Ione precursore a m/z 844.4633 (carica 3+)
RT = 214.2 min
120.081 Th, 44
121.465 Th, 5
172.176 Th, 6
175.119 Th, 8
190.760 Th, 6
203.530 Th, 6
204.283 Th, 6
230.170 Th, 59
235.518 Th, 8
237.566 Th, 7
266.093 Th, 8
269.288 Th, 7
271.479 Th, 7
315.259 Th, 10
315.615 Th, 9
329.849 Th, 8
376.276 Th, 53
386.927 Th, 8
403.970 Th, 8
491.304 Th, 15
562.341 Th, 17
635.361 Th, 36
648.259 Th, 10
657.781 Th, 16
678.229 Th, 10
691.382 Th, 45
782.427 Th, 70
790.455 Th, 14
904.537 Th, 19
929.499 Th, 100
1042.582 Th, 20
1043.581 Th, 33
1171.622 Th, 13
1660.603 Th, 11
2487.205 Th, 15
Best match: [TMT6plex]-LYEFFLESAGEILVEADK[TMT6plex]
Certainty: 99%
Mods: a TMT 6/10/11-plex tag on the N-terminus and a TMT 6/10/11-plex tag on K18; Precursor mass error: +2.7 ppm; Cleavages seen: 10 of 17; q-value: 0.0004; Source protein: Allene oxide synthase, chloroplastic (CYP74A, Q96242); Taxon: Arabidopsis thaliana; Precursor neutral mass: 2530.368 Da; Order not fixed by the main ion series: L1-E3, S8-L13
Annotation:
Imm-F 120.08
whole tag 230.17
a1 315.26
y1 376.28
y2 491.30
y3 562.34
b3 635.36
y4 691.38
b4 782.43
y5 790.46
b5 929.50
b6 1042.58
b7 1171.62

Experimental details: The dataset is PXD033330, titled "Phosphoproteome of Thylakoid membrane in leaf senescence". Sample: Arabidopsis thaliana. Sample conditions: material: leaf thylakoid membrane; extract: phosphopeptides (Fe3+-NTA IMAC enrichment); fraction: 03. The sample was digested using trypsin. Spectrometer: Q Exactive.